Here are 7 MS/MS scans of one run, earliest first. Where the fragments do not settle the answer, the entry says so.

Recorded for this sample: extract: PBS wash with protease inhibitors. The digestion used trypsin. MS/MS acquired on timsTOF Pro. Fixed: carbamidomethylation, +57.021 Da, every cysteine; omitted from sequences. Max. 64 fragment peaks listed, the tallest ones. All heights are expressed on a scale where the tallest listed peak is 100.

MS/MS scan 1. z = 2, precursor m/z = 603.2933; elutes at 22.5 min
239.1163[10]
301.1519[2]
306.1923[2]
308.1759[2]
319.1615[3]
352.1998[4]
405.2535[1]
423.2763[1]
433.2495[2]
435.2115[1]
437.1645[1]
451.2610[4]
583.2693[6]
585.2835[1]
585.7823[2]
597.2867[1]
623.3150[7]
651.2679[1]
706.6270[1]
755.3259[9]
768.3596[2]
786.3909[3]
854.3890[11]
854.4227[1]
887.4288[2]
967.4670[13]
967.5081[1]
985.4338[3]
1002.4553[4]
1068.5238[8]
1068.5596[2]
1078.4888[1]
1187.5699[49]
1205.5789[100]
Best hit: not identified

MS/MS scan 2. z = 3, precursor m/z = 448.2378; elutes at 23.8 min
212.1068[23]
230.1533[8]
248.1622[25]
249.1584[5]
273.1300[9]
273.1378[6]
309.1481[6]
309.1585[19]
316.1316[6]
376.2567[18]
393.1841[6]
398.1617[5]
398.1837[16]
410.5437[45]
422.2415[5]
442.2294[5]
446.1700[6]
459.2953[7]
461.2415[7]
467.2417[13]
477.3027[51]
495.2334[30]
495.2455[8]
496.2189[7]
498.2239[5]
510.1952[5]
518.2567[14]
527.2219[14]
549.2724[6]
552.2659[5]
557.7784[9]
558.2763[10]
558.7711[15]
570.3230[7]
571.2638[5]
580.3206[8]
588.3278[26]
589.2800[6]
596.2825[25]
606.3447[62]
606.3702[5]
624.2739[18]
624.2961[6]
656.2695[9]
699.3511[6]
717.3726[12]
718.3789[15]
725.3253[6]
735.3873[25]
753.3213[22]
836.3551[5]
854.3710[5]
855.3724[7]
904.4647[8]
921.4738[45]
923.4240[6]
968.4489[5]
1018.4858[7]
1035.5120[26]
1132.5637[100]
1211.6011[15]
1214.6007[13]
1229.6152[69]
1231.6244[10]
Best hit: IPPNWEETKSK[Methyl], 65% or IPPNWEETK[Methyl]SK, 10%
Assignments, taking the likeliest candidate: [(230.1533, "y2-18"), (248.1622, "y2"), (309.1585, "internal PPN"), (316.1316, "internal WE"), (376.2567, "y3"), (398.1837, "internal PNW"), (410.5437, "y10^3"), (422.2415, "b4"), (442.2294, "p-18^3"), (459.2953, "y4-18"), (461.2415, "y7^2"), (477.3027, "y4"), (495.2334, "internal PPNW"), (518.2567, "y8^2"), (527.2219, "internal PNWE"), (557.7784, "y9-18^2"), (558.2763, "y9-17^2"), (588.3278, "y5-18"), (606.3447, "y5"), (624.2739, "internal PPNWE"), (656.2695, "internal PNWEE"), (717.3726, "y6-18"), (735.3873, "y6"), (753.3213, "internal PPNWEE"), (921.4738, "y7"), (1018.4858, "y8-17"), (1035.5120, "y8"), (1132.5637, "y9"), (1211.6011, "y10-18"), (1229.6152, "y10")]

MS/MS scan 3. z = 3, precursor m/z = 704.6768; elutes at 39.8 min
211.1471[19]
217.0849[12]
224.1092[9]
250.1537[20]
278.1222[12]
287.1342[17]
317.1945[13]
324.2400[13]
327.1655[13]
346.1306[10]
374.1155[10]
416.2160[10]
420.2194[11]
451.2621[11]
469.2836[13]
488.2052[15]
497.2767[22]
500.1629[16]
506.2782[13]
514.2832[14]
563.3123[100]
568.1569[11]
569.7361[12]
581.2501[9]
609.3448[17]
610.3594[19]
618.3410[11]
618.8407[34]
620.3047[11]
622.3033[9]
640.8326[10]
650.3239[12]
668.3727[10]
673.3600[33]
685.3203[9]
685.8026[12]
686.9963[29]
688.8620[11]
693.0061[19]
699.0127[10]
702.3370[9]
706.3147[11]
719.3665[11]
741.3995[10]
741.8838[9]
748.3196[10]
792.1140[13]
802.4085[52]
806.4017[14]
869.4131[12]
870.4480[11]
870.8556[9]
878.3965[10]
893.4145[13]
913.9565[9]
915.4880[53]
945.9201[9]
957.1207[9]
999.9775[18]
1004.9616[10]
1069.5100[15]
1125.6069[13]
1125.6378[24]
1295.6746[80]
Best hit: LDGSEESVLITEHGDLGQGR, 75%
Assignments: [(420.2194, "y8^2"), (685.3203, "y7-17"), (688.8620, "y13-18^2"), (699.0127, "p-17^3"), (741.3995, "y14^2"), (870.4480, "y16^2"), (913.9565, "y17^2"), (999.9775, "y19^2"), (1069.5100, "y10"), (1295.6746, "y12")]

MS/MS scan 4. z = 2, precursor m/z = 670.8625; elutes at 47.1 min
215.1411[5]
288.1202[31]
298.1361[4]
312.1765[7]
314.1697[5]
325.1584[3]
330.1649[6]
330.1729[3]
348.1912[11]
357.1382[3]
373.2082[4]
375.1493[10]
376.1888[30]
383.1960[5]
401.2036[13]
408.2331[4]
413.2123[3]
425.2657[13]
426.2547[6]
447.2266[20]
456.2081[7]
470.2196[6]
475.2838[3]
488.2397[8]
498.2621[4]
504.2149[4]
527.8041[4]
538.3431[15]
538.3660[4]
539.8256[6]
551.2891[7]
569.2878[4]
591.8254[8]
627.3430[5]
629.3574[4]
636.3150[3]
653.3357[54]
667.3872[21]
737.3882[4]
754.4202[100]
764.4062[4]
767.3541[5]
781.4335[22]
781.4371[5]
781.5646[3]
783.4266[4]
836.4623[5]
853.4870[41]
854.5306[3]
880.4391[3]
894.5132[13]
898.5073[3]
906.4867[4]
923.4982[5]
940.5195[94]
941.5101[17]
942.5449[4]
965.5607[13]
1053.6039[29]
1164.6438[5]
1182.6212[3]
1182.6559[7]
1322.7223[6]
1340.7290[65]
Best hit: SAELSVSELLHR, 99%
Monoisotopic mass: 1339.7096 Da; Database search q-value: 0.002
Assignments: [(288.1202, "b3"), (312.1765, "y2"), (314.1697, "internal AEL"), (330.1649, "internal ELS"), (373.2082, "a4"), (383.1960, "b4-18"), (401.2036, "b4"), (408.2331, "y3-17"), (425.2657, "y3"), (470.2196, "b5-18"), (488.2397, "b5"), (538.3431, "y4"), (569.2878, "b6-18"), (591.8254, "y10^2"), (627.3430, "y11^2"), (667.3872, "y5"), (737.3882, "y6-17"), (754.4202, "y6"), (836.4623, "y7-17"), (853.4870, "y7"), (923.4982, "y8-17"), (940.5195, "y8"), (1053.6039, "y9"), (1164.6438, "y10-18"), (1182.6559, "y10")]

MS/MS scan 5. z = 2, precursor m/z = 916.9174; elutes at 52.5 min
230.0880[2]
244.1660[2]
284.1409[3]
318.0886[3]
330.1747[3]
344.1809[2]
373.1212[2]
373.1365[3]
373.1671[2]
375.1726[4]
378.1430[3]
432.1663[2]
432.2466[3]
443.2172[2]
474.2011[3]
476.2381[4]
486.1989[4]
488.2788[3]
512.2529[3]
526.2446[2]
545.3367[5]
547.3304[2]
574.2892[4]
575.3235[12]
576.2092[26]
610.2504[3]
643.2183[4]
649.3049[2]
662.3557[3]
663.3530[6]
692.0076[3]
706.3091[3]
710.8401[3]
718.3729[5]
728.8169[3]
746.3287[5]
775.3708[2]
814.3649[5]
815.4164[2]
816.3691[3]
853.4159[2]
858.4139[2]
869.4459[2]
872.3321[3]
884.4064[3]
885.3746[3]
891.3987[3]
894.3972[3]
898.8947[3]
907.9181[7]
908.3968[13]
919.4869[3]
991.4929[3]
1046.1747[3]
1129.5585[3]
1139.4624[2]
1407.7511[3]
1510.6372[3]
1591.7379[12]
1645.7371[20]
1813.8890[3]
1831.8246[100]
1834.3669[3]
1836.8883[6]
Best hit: WPEVDDDSIDDLGEVK with an M+1 precursor, 75%
Assignments: [(284.1409, "b2"), (432.2466, "y4"), (512.2529, "b4"), (545.3367, "y5"), (775.3708, "y7"), (814.3649, "y15-18^2"), (907.9181, "p-17^2"), (1645.7371, "y15"), (1831.8246, "p")]

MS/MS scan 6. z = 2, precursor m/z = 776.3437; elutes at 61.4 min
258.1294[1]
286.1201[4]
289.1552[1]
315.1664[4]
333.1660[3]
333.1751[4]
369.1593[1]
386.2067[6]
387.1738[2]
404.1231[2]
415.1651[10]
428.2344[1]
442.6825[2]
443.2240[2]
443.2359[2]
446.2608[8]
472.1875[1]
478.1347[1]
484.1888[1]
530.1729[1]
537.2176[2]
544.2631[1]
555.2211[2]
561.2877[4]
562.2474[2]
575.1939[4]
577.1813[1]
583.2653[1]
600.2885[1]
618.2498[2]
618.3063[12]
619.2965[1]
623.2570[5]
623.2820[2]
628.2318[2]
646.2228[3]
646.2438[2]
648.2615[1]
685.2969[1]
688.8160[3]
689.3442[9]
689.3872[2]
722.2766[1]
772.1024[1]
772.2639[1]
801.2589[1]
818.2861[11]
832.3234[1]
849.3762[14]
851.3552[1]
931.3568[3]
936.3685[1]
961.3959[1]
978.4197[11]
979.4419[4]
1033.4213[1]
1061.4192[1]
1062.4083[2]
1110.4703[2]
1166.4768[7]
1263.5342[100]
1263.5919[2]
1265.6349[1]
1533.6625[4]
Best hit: [Formyl]-FLPGMECAGDLEGK, 90%
Monoisotopic mass: 1550.6745 Da; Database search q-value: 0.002
Assignments: [(286.1201, "internal PGM"), (289.1552, "b2"), (315.1664, "y3-18"), (333.1751, "y3"), (386.2067, "b3"), (404.1231, "internal CAGD"), (415.1651, "internal PGME"), (443.2240, "b4"), (446.2608, "y4"), (544.2631, "y5-17"), (561.2877, "y5"), (575.1939, "internal PGMEC"), (618.3063, "y6"), (623.2570, "y12-18^2"), (685.2969, "b6-18"), (688.8160, "y13^2"), (689.3442, "y7"), (849.3762, "y8"), (961.3959, "y9-17"), (978.4197, "y9"), (1166.4768, "y11"), (1263.5342, "y12")]

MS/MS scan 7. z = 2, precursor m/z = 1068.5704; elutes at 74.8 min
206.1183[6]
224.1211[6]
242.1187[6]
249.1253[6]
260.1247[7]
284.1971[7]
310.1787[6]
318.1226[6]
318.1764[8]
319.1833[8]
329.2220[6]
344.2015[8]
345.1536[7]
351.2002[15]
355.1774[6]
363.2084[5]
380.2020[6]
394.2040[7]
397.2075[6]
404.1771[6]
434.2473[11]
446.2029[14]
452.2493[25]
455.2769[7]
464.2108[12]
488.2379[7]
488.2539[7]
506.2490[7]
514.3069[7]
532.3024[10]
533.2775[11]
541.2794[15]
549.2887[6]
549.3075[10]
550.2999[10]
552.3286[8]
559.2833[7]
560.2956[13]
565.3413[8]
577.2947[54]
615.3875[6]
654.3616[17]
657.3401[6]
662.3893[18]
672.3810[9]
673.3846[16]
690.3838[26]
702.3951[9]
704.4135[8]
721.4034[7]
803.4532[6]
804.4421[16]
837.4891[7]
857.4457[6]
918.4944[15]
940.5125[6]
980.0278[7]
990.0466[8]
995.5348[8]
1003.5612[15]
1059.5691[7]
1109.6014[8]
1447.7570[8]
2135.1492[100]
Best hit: ASTFGLILDDVSLTHLTFGK with an M+1 precursor, 99%
Monoisotopic mass: 2134.1310 Da; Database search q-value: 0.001
Assignments: [(260.1247, "b3"), (284.1971, "internal GLI"), (351.2002, "y3"), (434.2473, "y4-18"), (446.2029, "b5-18"), (452.2493, "y4"), (464.2108, "b5"), (549.3075, "a6"), (559.2833, "b6-18"), (565.3413, "y5"), (577.2947, "b6"), (662.3893, "a7"), (672.3810, "b7-18"), (673.3846, "b7-18 iso1"), (690.3838, "b7"), (702.3951, "y6"), (803.4532, "b8"), (918.4944, "b9"), (980.0278, "y18-18^2"), (1003.5612, "y9"), (1059.5691, "p-17^2"), (2135.1492, "p")]